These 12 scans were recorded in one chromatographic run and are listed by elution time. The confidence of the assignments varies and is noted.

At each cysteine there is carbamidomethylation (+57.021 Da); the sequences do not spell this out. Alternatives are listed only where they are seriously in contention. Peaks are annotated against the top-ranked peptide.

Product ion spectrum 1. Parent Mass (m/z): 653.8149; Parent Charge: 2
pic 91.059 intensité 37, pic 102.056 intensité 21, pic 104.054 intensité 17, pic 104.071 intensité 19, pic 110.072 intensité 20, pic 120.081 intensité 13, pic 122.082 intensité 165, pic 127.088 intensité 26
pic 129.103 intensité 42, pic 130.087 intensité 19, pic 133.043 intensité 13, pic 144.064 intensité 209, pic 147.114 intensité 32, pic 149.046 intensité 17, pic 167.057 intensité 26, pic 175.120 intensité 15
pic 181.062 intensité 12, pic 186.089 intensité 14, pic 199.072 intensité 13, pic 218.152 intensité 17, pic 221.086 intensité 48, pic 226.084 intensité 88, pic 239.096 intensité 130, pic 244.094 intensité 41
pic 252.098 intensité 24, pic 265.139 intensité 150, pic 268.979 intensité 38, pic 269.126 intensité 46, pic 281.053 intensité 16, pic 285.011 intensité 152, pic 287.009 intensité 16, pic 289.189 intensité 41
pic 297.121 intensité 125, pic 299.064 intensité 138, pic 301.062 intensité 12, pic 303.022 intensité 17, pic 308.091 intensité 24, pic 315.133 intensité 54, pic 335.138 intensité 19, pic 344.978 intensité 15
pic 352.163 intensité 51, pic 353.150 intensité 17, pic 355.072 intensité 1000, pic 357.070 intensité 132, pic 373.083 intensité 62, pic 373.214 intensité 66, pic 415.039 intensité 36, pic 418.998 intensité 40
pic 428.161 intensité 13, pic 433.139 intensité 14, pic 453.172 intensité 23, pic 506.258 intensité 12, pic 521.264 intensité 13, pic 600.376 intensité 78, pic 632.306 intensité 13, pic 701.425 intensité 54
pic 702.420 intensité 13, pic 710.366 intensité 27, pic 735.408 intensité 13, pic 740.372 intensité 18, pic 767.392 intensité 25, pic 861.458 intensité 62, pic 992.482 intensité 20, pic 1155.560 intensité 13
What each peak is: 102.06 = a1; 104.05 = immonium M; 129.10 = y1-H2O; 130.09 = y1-NH3; 133.04 = immonium C(cam); 147.11 = y1; 218.15 = y2; 226.08 = b2-H2O; 244.09 = b2; 289.19 = y3; 297.12 = b3-H2O; 315.13 = b3
Match: ENAICTPTMAAK
ID confidence: 90%
Bond coverage: 5 of 11

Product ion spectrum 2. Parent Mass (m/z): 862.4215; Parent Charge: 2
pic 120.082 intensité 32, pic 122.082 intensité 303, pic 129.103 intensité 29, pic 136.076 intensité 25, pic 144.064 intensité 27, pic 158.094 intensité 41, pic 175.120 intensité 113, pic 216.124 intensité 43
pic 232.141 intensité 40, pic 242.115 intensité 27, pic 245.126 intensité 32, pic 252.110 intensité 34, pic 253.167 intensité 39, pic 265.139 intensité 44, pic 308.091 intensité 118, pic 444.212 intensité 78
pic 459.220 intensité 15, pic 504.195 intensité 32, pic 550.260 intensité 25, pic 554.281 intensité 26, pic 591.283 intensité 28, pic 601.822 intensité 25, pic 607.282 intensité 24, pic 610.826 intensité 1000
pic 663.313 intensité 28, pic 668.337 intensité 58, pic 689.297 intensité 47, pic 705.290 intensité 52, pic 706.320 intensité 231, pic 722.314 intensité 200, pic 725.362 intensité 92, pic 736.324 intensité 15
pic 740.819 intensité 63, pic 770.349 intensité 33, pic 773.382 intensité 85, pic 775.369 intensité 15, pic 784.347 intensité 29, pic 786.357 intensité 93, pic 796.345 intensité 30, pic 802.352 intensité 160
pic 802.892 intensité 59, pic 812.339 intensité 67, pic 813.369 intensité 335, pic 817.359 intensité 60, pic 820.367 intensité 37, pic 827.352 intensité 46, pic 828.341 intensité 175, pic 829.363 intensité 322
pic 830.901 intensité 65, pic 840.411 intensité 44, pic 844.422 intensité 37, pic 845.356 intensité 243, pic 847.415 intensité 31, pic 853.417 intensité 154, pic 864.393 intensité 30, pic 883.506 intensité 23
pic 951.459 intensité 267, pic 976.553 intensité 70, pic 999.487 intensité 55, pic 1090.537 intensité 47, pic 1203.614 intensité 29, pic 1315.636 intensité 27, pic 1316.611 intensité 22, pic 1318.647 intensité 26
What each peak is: 120.08 = immonium F; 158.09 = y1-NH3; 175.12 = y1; 242.12 = b3-H2O; 245.13 = y2-NH3; 504.20 = b5; 550.26 = y5-NH3; 554.28 = y10^2; 601.82 = y11-H2O^2; 610.83 = y11^2; 668.34 = y12^2; 725.36 = y7; 773.38 = b7; 775.37 = b15^2; 853.42 = prec-H2O^2; 951.46 = y9; 999.49 = b9; 1090.54 = y10-NH3; 1203.61 = y11-NH3; 1315.64 = b13; 1318.65 = y12-NH3
Match: STAEDIRPEASASFSR
ID confidence: 90%
Bond coverage: 7 of 15; From protein: Vitellogenin domain-containing protein (IscW_ISCW004526, B7PH02)

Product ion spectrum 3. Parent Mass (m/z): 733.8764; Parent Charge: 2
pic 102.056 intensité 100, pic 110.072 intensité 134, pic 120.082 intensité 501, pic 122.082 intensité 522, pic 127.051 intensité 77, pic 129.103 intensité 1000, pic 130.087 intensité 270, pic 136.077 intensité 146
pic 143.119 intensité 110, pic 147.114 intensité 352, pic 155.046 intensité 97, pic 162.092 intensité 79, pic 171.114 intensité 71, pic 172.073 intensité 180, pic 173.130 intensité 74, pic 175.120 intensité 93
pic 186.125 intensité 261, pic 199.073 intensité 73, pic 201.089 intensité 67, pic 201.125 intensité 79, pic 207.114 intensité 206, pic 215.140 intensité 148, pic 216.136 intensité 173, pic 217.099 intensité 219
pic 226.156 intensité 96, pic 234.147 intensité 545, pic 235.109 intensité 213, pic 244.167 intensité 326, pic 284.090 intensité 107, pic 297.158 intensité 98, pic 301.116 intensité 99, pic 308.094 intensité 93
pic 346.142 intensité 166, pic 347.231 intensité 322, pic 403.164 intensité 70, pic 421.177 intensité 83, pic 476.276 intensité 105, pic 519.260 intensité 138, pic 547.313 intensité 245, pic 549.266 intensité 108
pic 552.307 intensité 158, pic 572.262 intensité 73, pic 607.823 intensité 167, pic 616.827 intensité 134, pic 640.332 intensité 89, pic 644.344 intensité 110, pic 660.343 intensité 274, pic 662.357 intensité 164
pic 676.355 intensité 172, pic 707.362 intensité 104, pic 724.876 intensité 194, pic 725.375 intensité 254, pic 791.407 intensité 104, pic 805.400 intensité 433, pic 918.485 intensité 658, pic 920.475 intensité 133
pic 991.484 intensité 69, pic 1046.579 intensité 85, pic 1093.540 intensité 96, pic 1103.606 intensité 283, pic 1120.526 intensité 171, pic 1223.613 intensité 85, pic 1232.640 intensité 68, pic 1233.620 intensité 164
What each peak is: 102.06 = immonium E; 120.08 = immonium F; 129.10 = y1-H2O; 130.09 = y1-NH3; 147.11 = y1; 173.13 = internal LS-CO; 186.13 = internal GK; 201.09 = internal EA; 201.13 = internal LS; 207.11 = a2; 216.14 = y2-H2O; 217.10 = b2-H2O; 234.15 = y2; 235.11 = b2; 346.14 = b3-H2O; 347.23 = y3; 403.16 = b4-H2O; 421.18 = b4; 476.28 = y4; 547.31 = y5; 549.27 = b5; 552.31 = y10^2; 607.82 = y11-H2O^2; 616.83 = y11^2; 644.34 = b6-H2O; 660.34 = y12^2; 662.36 = b6; 676.36 = y6; 724.88 = prec-H2O^2; 725.38 = prec-H2O^2 M+1; 791.41 = b7; 805.40 = y7; 918.49 = y8; 991.48 = b9; 1046.58 = y9; 1103.61 = y10; 1120.53 = b10; 1232.64 = y11; 1233.62 = b11
Match: FSEGKLEEAELSK
ID confidence: 99%
Bond coverage: 12 of 12

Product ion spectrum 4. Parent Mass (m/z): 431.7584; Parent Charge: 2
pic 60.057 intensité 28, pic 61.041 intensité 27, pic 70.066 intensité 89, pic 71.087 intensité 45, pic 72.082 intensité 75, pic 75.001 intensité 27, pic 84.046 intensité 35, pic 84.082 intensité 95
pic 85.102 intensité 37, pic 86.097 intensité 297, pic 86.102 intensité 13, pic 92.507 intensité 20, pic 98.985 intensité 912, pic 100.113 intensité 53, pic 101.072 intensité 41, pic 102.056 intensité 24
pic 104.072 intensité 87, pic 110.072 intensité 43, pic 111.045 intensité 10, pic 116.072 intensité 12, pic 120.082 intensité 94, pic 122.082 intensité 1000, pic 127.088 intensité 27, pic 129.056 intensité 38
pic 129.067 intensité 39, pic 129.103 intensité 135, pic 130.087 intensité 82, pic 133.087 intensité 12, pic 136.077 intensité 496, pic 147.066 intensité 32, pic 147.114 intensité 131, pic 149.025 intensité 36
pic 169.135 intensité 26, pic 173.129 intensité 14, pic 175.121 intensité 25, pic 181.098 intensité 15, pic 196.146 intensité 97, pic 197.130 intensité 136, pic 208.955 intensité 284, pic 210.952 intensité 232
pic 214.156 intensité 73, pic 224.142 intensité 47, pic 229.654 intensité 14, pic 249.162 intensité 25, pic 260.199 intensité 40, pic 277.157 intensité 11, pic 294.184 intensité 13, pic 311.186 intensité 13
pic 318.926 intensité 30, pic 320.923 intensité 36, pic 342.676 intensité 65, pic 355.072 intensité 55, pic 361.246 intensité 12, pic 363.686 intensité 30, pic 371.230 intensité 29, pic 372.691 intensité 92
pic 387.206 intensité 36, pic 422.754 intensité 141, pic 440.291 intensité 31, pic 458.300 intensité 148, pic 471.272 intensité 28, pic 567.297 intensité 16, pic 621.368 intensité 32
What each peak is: 70.07 = immonium P; 84.05 = immonium Q-NH3; 84.08 = immonium K-NH3; 86.10 = immonium L/I; 101.07 = a1; 129.10 = y1-H2O; 130.09 = y1-NH3; 136.08 = immonium Y; 147.11 = y1; 214.16 = a2; 224.14 = b2-H2O; 229.65 = y4^2; 260.20 = y2; 311.19 = y5^2; 361.25 = y3; 387.21 = b3-H2O; 422.75 = prec-H2O^2; 440.29 = y4-H2O; 458.30 = y4; 621.37 = y5
Match: QIYPTLK
ID confidence: 85%
Bond coverage: 5 of 6; From protein: 3-hydroxyisobutyryl-CoA hydrolase, mitochondrial (IscW_ISCW010016, B7Q288)

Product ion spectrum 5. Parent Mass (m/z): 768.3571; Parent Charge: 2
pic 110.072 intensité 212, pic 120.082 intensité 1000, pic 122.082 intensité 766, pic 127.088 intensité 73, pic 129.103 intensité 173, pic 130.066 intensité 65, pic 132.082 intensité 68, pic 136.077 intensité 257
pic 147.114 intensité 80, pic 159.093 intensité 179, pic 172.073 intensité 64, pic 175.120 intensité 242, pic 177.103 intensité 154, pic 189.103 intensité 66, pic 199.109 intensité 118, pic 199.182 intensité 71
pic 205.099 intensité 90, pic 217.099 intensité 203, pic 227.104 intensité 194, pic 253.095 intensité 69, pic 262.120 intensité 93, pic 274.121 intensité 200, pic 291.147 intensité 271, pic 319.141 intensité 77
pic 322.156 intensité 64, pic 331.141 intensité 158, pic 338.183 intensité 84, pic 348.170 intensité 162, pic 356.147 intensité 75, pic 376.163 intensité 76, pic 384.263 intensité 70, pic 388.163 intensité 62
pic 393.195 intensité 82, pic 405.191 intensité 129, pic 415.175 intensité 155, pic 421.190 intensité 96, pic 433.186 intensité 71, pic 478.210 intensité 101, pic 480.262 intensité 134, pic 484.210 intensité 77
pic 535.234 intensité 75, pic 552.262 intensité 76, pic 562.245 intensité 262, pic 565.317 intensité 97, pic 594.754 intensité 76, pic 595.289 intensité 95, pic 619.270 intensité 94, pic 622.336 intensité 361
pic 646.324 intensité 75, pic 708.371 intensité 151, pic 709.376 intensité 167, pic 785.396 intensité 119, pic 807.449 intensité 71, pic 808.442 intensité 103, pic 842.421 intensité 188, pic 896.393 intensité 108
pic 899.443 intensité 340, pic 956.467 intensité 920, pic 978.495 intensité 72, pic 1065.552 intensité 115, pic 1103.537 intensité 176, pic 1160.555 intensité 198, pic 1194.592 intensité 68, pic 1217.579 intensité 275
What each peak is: none made
Match: no peptide assigned

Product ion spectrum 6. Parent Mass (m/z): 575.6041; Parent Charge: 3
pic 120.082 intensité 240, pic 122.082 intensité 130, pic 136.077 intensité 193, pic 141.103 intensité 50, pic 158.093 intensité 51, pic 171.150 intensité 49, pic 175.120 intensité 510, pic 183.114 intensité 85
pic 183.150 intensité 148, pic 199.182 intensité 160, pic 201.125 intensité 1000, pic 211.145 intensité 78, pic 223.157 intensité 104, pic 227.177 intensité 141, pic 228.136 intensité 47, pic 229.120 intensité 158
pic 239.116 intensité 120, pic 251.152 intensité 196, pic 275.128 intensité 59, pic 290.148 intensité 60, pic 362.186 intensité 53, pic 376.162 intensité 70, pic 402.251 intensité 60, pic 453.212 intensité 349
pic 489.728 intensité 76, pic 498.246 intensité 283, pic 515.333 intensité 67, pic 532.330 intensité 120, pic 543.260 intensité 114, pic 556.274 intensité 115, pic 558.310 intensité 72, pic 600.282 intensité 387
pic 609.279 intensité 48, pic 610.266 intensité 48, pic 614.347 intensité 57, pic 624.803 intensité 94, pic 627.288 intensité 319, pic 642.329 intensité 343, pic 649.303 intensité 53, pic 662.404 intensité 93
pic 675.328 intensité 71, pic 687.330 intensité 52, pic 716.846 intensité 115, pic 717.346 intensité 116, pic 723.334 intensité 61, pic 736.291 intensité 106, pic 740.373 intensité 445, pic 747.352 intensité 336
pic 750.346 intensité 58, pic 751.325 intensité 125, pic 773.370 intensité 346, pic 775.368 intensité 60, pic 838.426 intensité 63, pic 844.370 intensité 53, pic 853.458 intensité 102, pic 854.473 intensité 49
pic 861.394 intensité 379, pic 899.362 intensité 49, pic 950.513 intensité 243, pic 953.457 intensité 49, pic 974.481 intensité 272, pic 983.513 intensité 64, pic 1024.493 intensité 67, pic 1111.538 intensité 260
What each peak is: 120.08 = immonium F; 136.08 = immonium Y; 158.09 = y1-NH3; 175.12 = y1; 201.13 = a2; 223.16 = internal HL-CO; 228.14 = internal LN; 229.12 = b2; 239.12 = internal TH; 251.15 = internal HL; 275.13 = internal HH; 290.15 = y2; 376.16 = b6^2; 453.21 = y3; 489.73 = b8^2; 556.27 = y8^2; 600.28 = y4; 624.80 = y9^2; 675.33 = y10^2; 687.33 = b6-CH4SO; 723.33 = a6; 747.35 = y5; 751.33 = b6; 844.37 = y6-NH3; 861.39 = y6; 974.48 = y7; 1111.54 = y8
Match: DLM[Oxidation]THHLNFFYDR
ID confidence: 99%
Bond coverage: 11 of 12

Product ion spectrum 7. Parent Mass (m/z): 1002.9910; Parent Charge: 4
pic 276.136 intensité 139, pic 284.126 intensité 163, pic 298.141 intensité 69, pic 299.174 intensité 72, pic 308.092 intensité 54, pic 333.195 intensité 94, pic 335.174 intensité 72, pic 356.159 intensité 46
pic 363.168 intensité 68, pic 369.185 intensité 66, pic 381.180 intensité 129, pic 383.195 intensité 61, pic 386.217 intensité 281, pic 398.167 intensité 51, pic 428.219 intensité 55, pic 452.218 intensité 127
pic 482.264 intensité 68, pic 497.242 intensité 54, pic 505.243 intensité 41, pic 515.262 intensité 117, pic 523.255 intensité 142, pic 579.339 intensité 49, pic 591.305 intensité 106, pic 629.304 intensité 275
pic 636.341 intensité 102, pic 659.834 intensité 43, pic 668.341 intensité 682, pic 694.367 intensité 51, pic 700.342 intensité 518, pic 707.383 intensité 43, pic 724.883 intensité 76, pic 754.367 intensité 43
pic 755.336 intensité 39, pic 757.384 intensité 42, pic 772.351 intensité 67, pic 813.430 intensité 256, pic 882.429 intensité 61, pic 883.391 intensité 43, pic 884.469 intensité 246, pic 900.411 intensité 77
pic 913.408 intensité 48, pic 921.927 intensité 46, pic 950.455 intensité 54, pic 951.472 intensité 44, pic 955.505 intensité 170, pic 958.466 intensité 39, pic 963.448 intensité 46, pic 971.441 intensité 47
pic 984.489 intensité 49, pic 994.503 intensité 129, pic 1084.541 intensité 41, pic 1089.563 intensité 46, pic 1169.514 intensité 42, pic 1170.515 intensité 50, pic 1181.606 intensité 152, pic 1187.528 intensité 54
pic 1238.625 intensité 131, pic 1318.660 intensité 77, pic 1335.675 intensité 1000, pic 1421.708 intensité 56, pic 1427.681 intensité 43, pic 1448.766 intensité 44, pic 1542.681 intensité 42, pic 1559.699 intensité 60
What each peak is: none made
Match: unknown

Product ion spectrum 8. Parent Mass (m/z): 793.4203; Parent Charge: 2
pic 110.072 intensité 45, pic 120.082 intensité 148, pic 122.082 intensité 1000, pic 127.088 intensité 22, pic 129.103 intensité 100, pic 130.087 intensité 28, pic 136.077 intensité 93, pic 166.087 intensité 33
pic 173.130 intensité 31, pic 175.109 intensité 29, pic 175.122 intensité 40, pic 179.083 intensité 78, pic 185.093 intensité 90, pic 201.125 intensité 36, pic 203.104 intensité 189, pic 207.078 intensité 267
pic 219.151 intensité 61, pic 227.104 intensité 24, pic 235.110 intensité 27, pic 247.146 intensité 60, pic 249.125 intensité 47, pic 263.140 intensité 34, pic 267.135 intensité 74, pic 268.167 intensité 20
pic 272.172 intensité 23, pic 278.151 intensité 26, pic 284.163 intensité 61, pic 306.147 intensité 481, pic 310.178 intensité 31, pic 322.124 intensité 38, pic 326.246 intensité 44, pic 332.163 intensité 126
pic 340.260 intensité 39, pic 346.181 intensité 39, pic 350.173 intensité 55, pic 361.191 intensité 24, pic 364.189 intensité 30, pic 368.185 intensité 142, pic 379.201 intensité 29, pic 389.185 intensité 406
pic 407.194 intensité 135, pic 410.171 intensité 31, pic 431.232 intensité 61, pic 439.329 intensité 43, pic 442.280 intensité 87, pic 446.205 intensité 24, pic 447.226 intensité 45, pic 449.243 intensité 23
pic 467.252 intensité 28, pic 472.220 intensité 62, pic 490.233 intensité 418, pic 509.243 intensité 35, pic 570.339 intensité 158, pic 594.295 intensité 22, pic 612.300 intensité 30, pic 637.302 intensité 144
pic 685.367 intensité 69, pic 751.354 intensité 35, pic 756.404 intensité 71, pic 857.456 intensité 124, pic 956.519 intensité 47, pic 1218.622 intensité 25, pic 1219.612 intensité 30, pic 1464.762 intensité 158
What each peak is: none made
Match: no peptide assigned

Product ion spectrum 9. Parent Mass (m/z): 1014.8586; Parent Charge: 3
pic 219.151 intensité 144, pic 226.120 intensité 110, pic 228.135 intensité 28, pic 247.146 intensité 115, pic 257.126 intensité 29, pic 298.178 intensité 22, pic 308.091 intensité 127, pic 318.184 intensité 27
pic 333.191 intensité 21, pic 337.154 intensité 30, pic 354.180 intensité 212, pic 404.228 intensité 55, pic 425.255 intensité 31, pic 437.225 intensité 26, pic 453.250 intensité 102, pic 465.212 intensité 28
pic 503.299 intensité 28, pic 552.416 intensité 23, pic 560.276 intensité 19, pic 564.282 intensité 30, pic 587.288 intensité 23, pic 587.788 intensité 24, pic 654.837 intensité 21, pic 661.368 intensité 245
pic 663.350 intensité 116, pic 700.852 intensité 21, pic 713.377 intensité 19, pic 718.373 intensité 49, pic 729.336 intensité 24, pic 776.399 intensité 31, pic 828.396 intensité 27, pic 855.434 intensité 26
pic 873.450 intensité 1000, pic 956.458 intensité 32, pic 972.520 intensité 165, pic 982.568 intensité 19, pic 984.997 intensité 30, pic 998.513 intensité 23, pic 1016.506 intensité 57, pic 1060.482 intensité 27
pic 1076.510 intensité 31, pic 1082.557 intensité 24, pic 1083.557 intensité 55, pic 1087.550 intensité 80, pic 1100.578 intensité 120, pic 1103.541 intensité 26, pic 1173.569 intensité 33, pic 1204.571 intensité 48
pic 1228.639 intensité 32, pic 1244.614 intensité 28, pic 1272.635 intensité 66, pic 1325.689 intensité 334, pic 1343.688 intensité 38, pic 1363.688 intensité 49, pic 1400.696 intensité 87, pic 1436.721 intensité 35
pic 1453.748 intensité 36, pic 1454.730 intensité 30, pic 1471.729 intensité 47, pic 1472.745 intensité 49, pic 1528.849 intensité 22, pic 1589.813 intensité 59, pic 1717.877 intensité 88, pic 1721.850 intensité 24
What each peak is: none made
Match: not identified

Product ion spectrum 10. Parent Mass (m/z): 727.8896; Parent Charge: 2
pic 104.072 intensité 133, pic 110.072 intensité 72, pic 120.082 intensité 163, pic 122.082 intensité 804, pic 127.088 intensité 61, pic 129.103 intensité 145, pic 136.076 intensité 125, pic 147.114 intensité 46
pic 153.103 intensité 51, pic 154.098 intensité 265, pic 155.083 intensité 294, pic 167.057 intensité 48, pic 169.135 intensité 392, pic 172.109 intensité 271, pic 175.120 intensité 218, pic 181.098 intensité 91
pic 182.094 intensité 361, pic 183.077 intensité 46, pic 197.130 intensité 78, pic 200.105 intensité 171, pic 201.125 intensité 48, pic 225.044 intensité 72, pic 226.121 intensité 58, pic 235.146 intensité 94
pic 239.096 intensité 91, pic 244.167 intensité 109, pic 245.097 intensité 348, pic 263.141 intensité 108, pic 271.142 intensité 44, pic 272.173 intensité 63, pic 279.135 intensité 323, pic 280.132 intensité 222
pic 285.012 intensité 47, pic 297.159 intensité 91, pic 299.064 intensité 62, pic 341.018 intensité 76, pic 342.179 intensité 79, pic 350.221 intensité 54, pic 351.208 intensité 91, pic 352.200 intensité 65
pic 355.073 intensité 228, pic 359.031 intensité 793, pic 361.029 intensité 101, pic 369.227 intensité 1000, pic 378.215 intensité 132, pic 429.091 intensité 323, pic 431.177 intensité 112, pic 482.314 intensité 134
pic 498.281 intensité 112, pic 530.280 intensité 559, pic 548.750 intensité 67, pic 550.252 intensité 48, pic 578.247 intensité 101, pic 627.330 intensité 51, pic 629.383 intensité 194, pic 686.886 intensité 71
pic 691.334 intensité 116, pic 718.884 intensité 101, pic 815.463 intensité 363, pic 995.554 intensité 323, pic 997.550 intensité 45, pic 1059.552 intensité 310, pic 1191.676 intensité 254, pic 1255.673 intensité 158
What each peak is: 120.08 = immonium F; 172.11 = a2; 175.12 = y1; 182.09 = b2-H2O; 183.08 = b2-NH3; 200.11 = b2; 272.17 = y2; 280.13 = b3-NH3; 297.16 = b3; 352.20 = y3-NH3; 369.23 = y3; 378.22 = b4-H2O; 431.18 = internal PM[Oxidation]W; 482.31 = y4; 498.28 = y8-CH4SO^2; 530.28 = y8^2; 578.25 = internal PM[Oxidation]WF; 629.38 = y5; 691.33 = internal PM[Oxidation]WFI; 718.88 = prec-H2O^2; 815.46 = y6; 995.55 = y8-CH4SO; 1059.55 = y8; 1191.68 = y10-CH4SO; 1255.67 = y10
Match: QAPVPM[Oxidation]WFIPPR
ID confidence: 99%
Bond coverage: 9 of 11

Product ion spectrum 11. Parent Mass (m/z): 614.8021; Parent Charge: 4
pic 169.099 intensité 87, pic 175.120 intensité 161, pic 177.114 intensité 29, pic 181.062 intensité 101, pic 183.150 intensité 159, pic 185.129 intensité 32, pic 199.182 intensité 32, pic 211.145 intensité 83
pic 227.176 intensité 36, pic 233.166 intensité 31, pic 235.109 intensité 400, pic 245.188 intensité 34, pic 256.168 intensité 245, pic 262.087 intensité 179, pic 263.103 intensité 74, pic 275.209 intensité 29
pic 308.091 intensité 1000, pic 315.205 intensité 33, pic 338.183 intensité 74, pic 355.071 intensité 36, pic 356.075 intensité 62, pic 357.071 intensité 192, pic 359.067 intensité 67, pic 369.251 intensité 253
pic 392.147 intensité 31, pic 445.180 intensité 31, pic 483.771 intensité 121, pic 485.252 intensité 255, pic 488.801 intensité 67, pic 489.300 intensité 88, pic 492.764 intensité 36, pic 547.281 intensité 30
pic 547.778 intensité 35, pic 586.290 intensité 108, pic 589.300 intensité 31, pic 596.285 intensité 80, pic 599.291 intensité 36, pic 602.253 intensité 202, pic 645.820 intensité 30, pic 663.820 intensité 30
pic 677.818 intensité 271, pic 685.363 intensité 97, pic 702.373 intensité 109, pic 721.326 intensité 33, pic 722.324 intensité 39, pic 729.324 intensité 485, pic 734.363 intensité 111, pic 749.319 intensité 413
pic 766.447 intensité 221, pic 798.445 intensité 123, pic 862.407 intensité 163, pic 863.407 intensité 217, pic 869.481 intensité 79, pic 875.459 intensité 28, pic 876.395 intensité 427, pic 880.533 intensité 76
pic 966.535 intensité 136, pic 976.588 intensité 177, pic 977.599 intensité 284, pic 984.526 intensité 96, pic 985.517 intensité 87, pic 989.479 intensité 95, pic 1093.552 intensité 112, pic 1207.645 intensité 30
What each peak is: 175.12 = y1; 262.09 = b2; 338.18 = y2; 392.15 = internal FDE; 485.25 = y3; 586.29 = y18^4; 596.29 = y4-H2O; 677.82 = b11^2; 729.32 = y5; 734.36 = b12^2; 876.40 = y6; 989.48 = y7
Match: NM[Oxidation]PFHIREPSEILFDEFYR
ID confidence: 90%
Bond coverage: 9 of 18; From protein: Putative vitellogenin-1 (A0A4D5RGV6)

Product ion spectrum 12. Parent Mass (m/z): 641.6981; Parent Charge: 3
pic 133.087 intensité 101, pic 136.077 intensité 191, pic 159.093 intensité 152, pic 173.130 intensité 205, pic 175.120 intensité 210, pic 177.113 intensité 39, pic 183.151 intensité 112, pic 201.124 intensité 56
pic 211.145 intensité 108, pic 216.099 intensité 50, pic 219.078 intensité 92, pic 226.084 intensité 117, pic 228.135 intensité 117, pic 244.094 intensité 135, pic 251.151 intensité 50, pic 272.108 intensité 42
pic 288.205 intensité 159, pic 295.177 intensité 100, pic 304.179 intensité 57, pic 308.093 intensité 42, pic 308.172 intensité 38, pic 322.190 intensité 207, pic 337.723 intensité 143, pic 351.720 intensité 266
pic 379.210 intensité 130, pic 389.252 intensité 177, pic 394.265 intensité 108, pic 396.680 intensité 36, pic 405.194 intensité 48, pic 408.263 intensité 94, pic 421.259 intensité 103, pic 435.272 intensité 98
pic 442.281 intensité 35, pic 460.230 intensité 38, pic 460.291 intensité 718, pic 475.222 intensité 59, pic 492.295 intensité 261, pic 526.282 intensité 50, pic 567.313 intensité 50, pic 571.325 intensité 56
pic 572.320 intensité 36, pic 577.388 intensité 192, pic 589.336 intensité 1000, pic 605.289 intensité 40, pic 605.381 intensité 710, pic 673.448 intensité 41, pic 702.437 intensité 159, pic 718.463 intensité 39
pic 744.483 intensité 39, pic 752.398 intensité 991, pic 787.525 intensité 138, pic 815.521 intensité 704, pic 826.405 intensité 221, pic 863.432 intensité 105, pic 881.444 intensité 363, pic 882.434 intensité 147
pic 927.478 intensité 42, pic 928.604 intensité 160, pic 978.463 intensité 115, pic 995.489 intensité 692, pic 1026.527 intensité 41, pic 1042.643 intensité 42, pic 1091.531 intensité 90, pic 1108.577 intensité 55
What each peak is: none made
Match: no reliable match

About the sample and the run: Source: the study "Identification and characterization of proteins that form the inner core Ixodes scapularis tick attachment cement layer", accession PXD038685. Organisms in this study: Ixodes scapularis and Oryctolagus cuniculus. Experimental condition: extract: urea protein extract, trypsin digest. Digestion: trypsin. The data come from Q Exactive HF.